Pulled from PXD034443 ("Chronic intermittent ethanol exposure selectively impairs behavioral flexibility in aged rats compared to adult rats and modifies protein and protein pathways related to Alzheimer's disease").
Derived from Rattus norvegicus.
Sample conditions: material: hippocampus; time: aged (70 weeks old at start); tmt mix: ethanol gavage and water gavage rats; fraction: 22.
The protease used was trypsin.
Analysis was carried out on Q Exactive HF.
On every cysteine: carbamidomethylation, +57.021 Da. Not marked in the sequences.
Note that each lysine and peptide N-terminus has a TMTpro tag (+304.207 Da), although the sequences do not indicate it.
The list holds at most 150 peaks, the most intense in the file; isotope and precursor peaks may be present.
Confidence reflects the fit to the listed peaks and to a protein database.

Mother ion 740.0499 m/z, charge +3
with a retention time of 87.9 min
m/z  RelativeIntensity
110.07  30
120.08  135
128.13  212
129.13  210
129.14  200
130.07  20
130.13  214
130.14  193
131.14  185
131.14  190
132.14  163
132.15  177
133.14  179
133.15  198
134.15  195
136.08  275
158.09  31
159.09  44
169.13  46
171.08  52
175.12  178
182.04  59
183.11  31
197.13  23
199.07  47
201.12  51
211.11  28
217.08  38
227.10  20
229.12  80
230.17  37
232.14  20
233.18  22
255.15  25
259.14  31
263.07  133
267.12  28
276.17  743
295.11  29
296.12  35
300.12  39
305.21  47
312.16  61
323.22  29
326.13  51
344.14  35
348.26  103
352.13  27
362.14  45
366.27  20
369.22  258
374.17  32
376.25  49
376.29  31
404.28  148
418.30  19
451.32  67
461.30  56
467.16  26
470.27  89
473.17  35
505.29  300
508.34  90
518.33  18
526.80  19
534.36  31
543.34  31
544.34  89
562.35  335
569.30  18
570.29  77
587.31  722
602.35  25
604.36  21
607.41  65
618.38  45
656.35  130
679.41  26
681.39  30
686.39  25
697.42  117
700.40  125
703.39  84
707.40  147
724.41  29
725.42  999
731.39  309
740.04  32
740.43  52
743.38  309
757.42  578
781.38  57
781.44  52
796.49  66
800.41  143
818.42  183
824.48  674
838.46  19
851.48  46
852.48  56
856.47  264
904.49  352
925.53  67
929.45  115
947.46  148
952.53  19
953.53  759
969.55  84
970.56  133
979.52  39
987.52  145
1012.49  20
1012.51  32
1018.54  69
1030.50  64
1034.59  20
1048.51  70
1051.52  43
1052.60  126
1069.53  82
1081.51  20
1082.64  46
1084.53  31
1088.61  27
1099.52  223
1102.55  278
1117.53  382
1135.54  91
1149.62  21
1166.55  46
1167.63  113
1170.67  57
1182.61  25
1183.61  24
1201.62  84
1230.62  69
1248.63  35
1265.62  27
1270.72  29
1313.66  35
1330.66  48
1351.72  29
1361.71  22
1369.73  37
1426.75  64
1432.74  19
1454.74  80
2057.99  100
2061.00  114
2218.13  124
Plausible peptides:
- VGTYVEVDM(ox)FGLPVDTR | high
Calculated monoisotopic mass: 2217.1312 Da
Matched intensity: 64%
Backbone bonds with an ion: 14 of 16
From protein: 1-phosphatidylinositol 4,5-bisphosphate phosphodiesterase beta-1 (Plcb1, P10687)
Location: 693-709
Species: Rattus norvegicus
Order taken from the database: P13-D15
Fragment annotation:
175.12: y1
276.17: y2
587.31: y5
700.40: y6
757.42: y7
904.49: y8
1051.52: y9
1166.55: y10
1265.62: y11
404.28: b1
461.30: b2
562.35: b3
725.42: b4
824.48: b5
953.53: b6
1052.60: b7
158.09: y1-NH3
259.14: y2-NH3
374.17: y3-NH3
569.30: y5-H2O
570.29: y5-NH3
987.52: y9-CH4SO
1102.55: y10-CH4SO
1201.62: y11-CH4SO
1330.66: y12-CH4SO
544.34: b3-H2O
707.40: b4-H2O
1034.59: b7-H2O
1149.62: b8-H2O
376.29: a1
534.36: a3
697.42: a4
796.49: a5
925.53: a6
2218.13: precursor
169.13: int(PV-CO)
197.13: int(PV)
199.07: int(DT-H2O)
201.12: int(VE-CO)
211.11: int(VE-H2O)
217.08: int(DT)
229.12: int(VE)
263.07: int(DM(ox))
267.12: int(M(ox)F-CO)
295.11: int(M(ox)F)
312.16: int(PVD)
326.13: int(EVD-H2O)
344.14: int(EVD)
352.13: int(M(ox)FG)
362.14: int(VDM(ox))
467.16: int(DM(ox)FG)
120.08: F immonium
136.08: Y immonium
305.21: whole tag
128.13: reporter
129.13: reporter
129.14: reporter
130.13: reporter
130.14: reporter
131.14: reporter
131.14: reporter
132.14: reporter
132.15: reporter
133.14: reporter
133.15: reporter
134.15: reporter